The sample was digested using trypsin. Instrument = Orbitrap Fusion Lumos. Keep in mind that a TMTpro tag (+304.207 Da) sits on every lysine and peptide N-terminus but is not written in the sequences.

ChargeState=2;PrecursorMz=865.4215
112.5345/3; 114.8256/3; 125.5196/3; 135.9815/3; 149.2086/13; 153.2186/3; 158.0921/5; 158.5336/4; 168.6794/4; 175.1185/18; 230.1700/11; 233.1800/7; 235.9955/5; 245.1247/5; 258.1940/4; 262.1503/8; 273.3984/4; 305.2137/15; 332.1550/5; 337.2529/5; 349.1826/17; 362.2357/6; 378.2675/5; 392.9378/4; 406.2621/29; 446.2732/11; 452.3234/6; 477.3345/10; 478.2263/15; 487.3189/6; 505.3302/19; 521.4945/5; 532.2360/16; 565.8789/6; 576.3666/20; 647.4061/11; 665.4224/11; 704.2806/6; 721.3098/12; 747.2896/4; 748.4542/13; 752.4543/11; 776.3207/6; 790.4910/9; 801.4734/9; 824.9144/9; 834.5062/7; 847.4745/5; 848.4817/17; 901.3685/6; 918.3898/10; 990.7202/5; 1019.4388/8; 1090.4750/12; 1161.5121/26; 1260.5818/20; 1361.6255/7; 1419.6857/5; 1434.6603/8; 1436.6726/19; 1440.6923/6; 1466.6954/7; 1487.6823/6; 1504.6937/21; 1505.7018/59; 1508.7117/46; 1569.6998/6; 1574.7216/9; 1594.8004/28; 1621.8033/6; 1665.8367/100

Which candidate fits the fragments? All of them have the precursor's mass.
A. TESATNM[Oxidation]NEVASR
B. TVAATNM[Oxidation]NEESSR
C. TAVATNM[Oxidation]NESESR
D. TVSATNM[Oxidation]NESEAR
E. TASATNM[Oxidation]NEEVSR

Option B. Matched b and y ions stand at 3 for A, 10 for B, 8 for C, 3 for D and 3 for E.

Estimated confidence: confident, 99%
Identified fragments:
406.26 b1+
1161.51 y11-CH4SO+
1260.58 y12-CH4SO+
576.37 b3+
505.33 b2+
175.12 y1+
349.18 y3+
478.23 y4+
305.21 whole tag
748.45 b5+
1090.48 y10-CH4SO+
721.31 y6+
647.41 b4+
477.33 a2+
918.39 y8-CH4SO+
262.15 y2+
1019.44 y9-CH4SO+
487.32 b2-H2O+
704.28 y6-NH3+
245.12 y2-NH3+
332.16 y3-NH3+
158.09 y1-NH3+
378.27 a1+